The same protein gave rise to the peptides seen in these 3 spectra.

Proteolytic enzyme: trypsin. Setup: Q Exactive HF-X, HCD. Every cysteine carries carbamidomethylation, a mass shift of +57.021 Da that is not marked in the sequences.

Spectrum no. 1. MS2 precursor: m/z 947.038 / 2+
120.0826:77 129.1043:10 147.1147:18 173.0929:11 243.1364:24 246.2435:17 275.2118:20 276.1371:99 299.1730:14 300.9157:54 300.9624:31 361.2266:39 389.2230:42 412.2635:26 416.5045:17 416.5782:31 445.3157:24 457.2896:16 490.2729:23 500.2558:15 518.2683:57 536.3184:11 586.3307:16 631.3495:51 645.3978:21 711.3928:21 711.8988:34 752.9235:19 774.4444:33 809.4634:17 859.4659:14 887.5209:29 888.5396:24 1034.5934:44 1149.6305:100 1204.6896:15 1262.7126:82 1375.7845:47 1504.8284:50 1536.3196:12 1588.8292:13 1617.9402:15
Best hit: AGFIELLDFLEAEGIKK
Certainty: very strong
Labelled peaks: [(147.1147, "y1"), (275.2118, "y2"), (445.3157, "y4"), (645.3978, "y6"), (774.4444, "y7"), (887.5209, "y8"), (1034.5934, "y9"), (1149.6305, "y10"), (1262.7126, "y11"), (1375.7845, "y12"), (1504.8284, "y13"), (752.9235, "y13^2+"), (1617.9402, "y14"), (809.4634, "y14^2+"), (276.1371, "b3"), (389.2230, "b4"), (518.2683, "b5"), (631.3495, "b6"), (859.4659, "b8"), (129.1043, "y1-H2O"), (500.2558, "b5-H2O"), (361.2266, "a4"), (490.2729, "a5"), (243.1364, "int. IE"), (120.0826, "immonium F")]

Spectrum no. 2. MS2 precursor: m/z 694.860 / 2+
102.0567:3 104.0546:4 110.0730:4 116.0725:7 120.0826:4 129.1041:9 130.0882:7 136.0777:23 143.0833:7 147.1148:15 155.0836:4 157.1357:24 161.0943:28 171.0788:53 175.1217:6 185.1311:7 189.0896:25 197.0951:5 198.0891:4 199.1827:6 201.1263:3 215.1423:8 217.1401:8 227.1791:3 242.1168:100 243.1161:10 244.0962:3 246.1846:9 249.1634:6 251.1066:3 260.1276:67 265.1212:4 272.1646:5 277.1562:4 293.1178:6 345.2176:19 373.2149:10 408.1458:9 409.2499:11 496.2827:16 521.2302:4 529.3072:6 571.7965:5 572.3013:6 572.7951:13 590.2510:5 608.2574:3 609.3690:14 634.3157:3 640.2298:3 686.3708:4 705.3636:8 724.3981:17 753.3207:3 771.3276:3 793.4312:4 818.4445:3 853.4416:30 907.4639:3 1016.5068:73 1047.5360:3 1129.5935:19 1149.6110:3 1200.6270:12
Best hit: TSAIYEDLSYVK
Certainty: very strong
Labelled peaks: [(147.1148, "y1"), (246.1846, "y2"), (409.2499, "y3"), (496.2827, "y4"), (609.3690, "y5"), (724.3981, "y6"), (853.4416, "y7"), (1016.5068, "y8"), (1129.5935, "y9"), (1200.6270, "y10"), (189.0896, "b2"), (260.1276, "b3"), (373.2149, "b4"), (129.1041, "y1-H2O"), (130.0882, "y1-NH3"), (171.0788, "b2-H2O"), (242.1168, "b3-H2O"), (161.0943, "a2"), (345.2176, "a4"), (157.1357, "int. AI-CO"), (185.1311, "int. AI"), (201.1263, "int. LS"), (249.1634, "int. IY-CO"), (251.1066, "int. SY"), (265.1212, "int. YE-CO"), (272.1646, "int. SAI"), (277.1562, "int. IY"), (293.1178, "int. YE"), (408.1458, "int. YED"), (521.2302, "int. IYED"), (102.0567, "immonium E"), (136.0777, "immonium Y")]

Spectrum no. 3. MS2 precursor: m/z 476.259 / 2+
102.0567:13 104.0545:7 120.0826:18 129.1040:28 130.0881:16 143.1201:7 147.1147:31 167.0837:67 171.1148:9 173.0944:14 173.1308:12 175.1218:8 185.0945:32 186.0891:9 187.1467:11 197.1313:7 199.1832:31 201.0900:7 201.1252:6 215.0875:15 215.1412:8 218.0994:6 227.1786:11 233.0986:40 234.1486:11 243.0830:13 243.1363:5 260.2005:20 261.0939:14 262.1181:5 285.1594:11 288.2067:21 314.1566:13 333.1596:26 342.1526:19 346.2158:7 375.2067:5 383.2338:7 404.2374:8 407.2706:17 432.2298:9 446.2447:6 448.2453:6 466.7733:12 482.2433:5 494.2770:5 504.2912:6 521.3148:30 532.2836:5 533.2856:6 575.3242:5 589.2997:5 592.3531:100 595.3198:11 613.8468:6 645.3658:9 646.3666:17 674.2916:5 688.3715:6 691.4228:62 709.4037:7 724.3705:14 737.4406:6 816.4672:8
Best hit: EMVANFLK
Certainty: very strong
Labelled peaks: [(147.1147, "y1"), (260.2005, "y2"), (407.2706, "y3"), (521.3148, "y4"), (592.3531, "y5"), (691.4228, "y6"), (346.2158, "y6^2+"), (261.0939, "b2"), (129.1040, "y1-H2O"), (130.0881, "y1-NH3"), (504.2912, "y4-NH3"), (575.3242, "y5-NH3"), (243.0830, "b2-H2O"), (342.1526, "b3-H2O"), (102.0567, "a1"), (233.0986, "a2"), (143.1201, "int. VA-CO"), (171.1148, "int. VA"), (186.0891, "int. AN"), (285.1594, "int. VAN"), (333.1596, "int. ANF"), (375.2067, "int. NFL"), (432.2298, "int. VANF"), (446.2447, "int. ANFL"), (104.0545, "immonium M"), (120.0826, "immonium F")]

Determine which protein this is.
HAD family phosphatase (RAK27_16300, A0AAW9K307, Carnobacterium maltaromaticum).

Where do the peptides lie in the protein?
AGFIELLDFLEAEGIKK (91-107), EMVANFLK (116-123), TSAIYEDLSYVK (201-212).

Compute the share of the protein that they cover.
37 of the 220 residues, or 17%.